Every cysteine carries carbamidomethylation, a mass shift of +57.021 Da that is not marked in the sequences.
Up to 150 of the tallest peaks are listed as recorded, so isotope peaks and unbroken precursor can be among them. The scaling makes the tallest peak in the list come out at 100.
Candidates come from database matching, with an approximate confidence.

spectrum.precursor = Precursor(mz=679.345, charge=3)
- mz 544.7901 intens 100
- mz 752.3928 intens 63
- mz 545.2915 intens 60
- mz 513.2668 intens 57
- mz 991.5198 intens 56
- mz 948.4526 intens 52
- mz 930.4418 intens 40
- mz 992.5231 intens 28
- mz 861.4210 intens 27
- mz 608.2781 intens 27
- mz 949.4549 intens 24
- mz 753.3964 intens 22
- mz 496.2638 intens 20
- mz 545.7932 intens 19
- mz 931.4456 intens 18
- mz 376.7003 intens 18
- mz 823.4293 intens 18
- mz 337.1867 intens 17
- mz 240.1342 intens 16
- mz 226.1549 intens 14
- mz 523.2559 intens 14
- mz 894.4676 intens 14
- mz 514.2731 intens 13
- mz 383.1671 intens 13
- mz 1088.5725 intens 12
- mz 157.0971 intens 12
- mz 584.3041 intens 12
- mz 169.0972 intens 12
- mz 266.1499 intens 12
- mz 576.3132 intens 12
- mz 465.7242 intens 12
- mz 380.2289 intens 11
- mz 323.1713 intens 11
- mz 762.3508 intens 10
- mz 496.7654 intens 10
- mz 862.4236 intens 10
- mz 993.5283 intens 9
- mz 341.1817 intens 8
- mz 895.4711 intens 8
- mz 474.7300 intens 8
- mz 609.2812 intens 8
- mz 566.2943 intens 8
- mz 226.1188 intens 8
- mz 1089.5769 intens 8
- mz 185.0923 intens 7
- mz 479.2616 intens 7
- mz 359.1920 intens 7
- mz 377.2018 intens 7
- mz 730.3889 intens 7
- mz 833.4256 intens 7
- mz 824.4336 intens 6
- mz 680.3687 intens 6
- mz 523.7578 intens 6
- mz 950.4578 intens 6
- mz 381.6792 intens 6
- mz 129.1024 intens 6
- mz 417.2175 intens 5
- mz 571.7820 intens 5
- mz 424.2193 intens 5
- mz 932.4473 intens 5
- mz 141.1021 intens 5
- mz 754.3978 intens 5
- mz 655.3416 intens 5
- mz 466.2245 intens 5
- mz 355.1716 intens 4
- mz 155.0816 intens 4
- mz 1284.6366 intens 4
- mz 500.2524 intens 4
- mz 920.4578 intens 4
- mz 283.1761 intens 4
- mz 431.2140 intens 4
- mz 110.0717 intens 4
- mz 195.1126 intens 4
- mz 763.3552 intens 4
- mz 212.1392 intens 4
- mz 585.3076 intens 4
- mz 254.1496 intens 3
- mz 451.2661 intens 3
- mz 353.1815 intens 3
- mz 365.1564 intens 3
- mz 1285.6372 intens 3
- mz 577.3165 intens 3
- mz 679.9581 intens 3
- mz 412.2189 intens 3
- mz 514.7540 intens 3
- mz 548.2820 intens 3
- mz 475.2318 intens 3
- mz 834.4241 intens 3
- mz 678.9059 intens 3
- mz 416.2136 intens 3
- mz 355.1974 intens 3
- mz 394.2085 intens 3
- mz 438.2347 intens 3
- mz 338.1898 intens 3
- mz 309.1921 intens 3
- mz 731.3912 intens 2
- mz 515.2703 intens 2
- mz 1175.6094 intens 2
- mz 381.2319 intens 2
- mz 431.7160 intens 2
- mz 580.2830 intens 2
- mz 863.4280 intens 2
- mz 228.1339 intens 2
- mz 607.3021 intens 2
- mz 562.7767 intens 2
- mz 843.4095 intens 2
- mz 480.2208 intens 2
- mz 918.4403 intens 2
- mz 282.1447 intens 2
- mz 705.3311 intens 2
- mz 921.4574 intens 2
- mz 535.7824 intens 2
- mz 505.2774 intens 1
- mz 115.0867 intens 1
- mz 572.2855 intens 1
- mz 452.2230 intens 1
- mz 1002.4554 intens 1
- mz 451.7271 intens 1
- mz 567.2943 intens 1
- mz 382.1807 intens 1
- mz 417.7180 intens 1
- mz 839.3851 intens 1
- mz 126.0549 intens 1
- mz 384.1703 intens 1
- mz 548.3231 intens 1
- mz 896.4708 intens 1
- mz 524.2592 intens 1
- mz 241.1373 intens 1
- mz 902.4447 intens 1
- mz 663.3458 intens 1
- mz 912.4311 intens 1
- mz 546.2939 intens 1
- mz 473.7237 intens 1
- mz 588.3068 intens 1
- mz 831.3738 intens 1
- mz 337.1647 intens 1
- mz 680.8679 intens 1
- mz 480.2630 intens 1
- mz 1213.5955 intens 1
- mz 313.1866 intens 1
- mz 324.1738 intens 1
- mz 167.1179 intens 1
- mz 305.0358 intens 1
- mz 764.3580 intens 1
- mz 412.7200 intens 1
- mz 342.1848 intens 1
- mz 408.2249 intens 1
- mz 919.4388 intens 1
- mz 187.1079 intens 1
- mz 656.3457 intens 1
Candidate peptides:
- GSTHPQPGVSPPAAPAAPGPKD 99%
Monoisotopic mass: 2035.0123 Da
Explained intensity: 92%
Cleavages seen: 16 of 21
Residues whose order the peaks leave open: G1-H4, P20-D22
Matched peaks:
359.1920: y3
416.2136: y4
513.2668: y5
584.3041: y6
655.3416: y7
752.3928: y8
376.7003: y8 2+
823.4293: y9
412.2189: y9 2+
894.4676: y10
991.5198: y11
496.2638: y11 2+
1088.5725: y12
544.7901: y12 2+
1175.6094: y13
588.3068: y13 2+
383.1671: b4
480.2208: b5
608.2781: b6
705.3311: b7
762.3508: b8
381.6792: b8 2+
861.4210: b9
431.2140: b9 2+
948.4526: b10
474.7300: b10 2+
523.2559: b11 2+
571.7820: b12 2+
1213.5955: b13
607.3021: b13 2+
1284.6366: b14
341.1817: y3-H2O
566.2943: y6-H2O
535.7824: y12-H2O 2+
365.1564: b4-H2O
843.4095: b9-H2O
930.4418: b10-H2O
465.7242: b10-H2O 2+
562.7767: b12-H2O 2+
355.1716: a4
452.2230: a5
580.2830: a6
833.4256: a9
920.4578: a10
129.1024: int(GV-CO)
141.1021: int(PA-CO)
155.0816: int(PG)
157.0971: int(GV)
167.1179: int(PP-CO)
169.0972: int(PA)
185.0923: int(SP)
187.1079: int(VS)
195.1126: int(PP)
226.1188: int(PQ)
226.1549: int(PK)
240.1342: int(PAA)
254.1496: int(PGV)
266.1499: int(PPA)
282.1447: int(SPP)
283.1761: int(GPK)
323.1713: int(PQP)
337.1867: int(PPAA)
353.1815: int(SPPA)
380.2289: int(PGPK)
394.2085: int(PAAPG)
408.2249: int(PAAPA)
438.2347: int(PGVSP)
479.2616: int(PQPGV)
505.2774: int(PPAAPA)
110.0717: H immonium
241.1373: int(PAA) 13C
324.1738: int(PQP) 13C
338.1898: int(PPAA) 13C
342.1848: y3-H2O 13C
377.2018: y8 2+ 13C
381.2319: int(PGPK) 13C
382.1807: b8 2+ 13C
384.1703: b4 13C
412.7200: y9 2+ 13C
431.7160: b9 2+ 13C
466.2245: b10-H2O 2+ 13C
475.2318: b10 2+ 13C
480.2630: int(PQPGV) 13C
496.7654: y11 2+ 13C
514.2731: y5 13C
523.7578: b11 2+ 13C
524.2592: b11 2+ 13C2
545.2915: y12 2+ 13C
545.7932: y12 2+ 13C2
546.2939: y12 2+ 13C3
567.2943: y6-H2O 13C
572.2855: b12 2+ 13C
585.3076: y6 13C
609.2812: b6 13C
656.3457: y7 13C
753.3964: y8 13C
754.3978: y8 13C2
763.3552: b8 13C
764.3580: b8 13C2
824.4336: y9 13C
834.4241: a9 13C
862.4236: b9 13C
863.4280: b9 13C2
895.4711: y10 13C
896.4708: y10 13C2
921.4574: a10 13C
931.4456: b10-H2O 13C
932.4473: b10-H2O 13C2
949.4549: b10 13C
950.4578: b10 13C2
992.5231: y11 13C
993.5283: y11 13C2
1089.5769: y12 13C
1285.6372: b14 13C

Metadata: Sample: Homo sapiens. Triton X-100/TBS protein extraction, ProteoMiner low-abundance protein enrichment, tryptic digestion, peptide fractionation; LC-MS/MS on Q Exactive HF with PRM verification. The sample: material: kidney tissue; method: LC-MS/MS, Q Exactive HF. For these spectra the fragmentation method was HCD.